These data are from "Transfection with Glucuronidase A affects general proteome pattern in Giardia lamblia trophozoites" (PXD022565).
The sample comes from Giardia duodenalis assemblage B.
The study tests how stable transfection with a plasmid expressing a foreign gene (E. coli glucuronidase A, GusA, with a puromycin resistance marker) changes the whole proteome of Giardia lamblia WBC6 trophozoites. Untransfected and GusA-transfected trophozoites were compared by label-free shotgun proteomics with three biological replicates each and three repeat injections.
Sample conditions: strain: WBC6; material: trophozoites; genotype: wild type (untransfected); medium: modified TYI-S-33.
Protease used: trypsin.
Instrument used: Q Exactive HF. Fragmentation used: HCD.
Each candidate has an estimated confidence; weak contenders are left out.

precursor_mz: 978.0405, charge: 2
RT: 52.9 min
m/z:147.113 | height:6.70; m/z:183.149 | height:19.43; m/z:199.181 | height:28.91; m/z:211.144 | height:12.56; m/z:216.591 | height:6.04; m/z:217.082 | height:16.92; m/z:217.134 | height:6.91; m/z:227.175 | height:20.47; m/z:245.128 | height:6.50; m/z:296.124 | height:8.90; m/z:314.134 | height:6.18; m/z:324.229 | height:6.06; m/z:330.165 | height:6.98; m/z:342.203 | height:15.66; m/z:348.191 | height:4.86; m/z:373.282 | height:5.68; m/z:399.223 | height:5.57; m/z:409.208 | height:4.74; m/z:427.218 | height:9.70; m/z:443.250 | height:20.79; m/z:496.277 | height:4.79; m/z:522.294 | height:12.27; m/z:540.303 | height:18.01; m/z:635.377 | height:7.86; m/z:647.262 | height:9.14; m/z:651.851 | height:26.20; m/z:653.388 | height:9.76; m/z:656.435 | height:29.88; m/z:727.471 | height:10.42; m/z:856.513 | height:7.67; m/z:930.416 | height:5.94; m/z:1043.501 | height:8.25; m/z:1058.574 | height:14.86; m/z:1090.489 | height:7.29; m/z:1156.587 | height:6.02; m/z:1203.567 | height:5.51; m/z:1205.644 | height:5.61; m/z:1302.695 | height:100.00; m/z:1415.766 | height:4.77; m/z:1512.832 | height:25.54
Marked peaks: 147.113 [y1 +K], 373.282 [y3 +LI], 656.435 [y6 +PSV], 727.471 [y7 +A], 856.513 [y8 +E], 1058.574 [y10 +SD], 1205.644 [y11 +F], 1302.695 [y12 +P], 651.851 [y12(2+)], 1415.766 [y13 +I], 1512.832 [y14 +P], 227.175 [b2 +II], 342.203 [b3 +D], 443.250 [b4 +T], 540.303 [b5 +P], 653.388 [b6 +I], 522.294 [b5-H2O], 635.377 [b6-H2O], 199.181 [a2], 183.149 [internal PI-CO], 211.144 [internal PI], 217.082 [internal DT], 217.134 [internal PF-CO], 245.128 [internal PF], 296.124 [internal DTP-H2O], 314.134 [internal DTP], 330.165 [internal IDT], 427.218 [internal IDTP]
Ranking:
#1 IIDTPIPFSDEAPSVLIK | 99%
PTMs: none | Explained intensity: 86% | Bonds covered: 12 of 17 | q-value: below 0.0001 | Organism: Giardia duodenalis | Order not fixed by the main ion series: S9-D10, P13-V15